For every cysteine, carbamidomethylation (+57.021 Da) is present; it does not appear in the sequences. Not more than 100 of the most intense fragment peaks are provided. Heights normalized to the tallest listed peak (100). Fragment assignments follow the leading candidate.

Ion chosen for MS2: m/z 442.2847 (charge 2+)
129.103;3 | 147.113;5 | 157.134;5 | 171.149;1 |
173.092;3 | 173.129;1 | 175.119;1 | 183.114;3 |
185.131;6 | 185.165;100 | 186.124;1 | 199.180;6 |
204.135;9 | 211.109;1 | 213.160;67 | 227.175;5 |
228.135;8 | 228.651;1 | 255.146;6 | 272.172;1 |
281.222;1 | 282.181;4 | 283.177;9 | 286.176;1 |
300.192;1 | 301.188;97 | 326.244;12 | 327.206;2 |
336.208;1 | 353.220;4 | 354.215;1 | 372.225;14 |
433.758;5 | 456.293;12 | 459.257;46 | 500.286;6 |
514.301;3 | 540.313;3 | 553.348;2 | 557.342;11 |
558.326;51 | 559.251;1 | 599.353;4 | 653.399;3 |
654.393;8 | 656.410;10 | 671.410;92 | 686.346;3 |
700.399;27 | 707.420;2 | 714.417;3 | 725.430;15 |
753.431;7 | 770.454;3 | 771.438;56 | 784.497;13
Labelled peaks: 147.113 -> y1 +K; 204.135 -> y2 +G; 301.188 -> y3 +P; 372.225 -> y4 +A; 459.257 -> y5 +S; 558.326 -> y6 +V; 671.410 -> y7 +L; 336.208 -> y7^2; 784.497 -> y8 +L; 213.160 -> b2 +VL; 326.244 -> b3 +L; 129.103 -> y1-18; 186.124 -> y2-18; 283.177 -> y3-18; 354.215 -> y4-18; 540.313 -> y6-18; 653.399 -> y7-18; 327.206 -> y7-18^2; 185.165 -> a2; 199.180 -> internal LL-28; 227.175 -> internal LL; 282.181 -> internal LVS-18; 300.192 -> internal LVS
Best candidate: VLLVSAPGK - 0.99
Elemental formula: C41H74N10O11 | Backbone bonds with an ion: 8 of 8 | From protein: Mevalonate kinase (MVK, Q03426) | Protein positions: 5-13 | Neutral mass: 882.555 Da | Residues the ladder does not order: none

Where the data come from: Organism: Homo sapiens. Which fragmentation method? HCD.